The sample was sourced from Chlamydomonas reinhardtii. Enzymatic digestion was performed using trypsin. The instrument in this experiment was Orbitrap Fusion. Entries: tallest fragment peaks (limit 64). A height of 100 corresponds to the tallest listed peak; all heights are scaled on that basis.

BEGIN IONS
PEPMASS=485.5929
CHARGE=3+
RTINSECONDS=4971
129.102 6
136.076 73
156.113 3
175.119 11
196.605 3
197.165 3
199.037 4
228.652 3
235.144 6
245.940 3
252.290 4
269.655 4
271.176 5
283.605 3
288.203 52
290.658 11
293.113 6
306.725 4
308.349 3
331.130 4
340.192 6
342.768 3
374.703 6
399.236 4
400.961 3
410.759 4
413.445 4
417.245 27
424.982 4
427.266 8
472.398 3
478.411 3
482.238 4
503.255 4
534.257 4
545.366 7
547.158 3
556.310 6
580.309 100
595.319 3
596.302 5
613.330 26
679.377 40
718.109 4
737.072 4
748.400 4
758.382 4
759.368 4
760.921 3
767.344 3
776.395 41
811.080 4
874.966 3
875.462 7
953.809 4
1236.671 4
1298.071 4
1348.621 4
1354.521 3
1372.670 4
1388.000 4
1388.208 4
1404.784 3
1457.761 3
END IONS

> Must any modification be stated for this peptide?
No.

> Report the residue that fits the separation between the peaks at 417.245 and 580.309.
Spacing 163.064 -> tyrosine (Y), residue mass 163.063.

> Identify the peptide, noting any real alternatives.
#1 KNALEGYVYELR	confident

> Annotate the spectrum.
* 136.076 = Imm-Y
* 175.119 = y1
* 269.655 = b5-18(2+)
* 271.176 = y2-17
* 288.203 = y2
* 290.658 = y4(2+)
* 293.113 = int(YE)
* 340.192 = y5(2+)
* 399.236 = y3-18
* 417.245 = y3
* 427.266 = b4
* 556.310 = b5
* 580.309 = y4
* 595.319 = b6-18
* 596.302 = b6-17
* 613.330 = b6
* 679.377 = y5
* 748.400 = a7
* 758.382 = b7-18
* 759.368 = b7-17
* 776.395 = b7
* 875.462 = b8

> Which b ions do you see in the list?
b4, b5, b6, b7 and b8.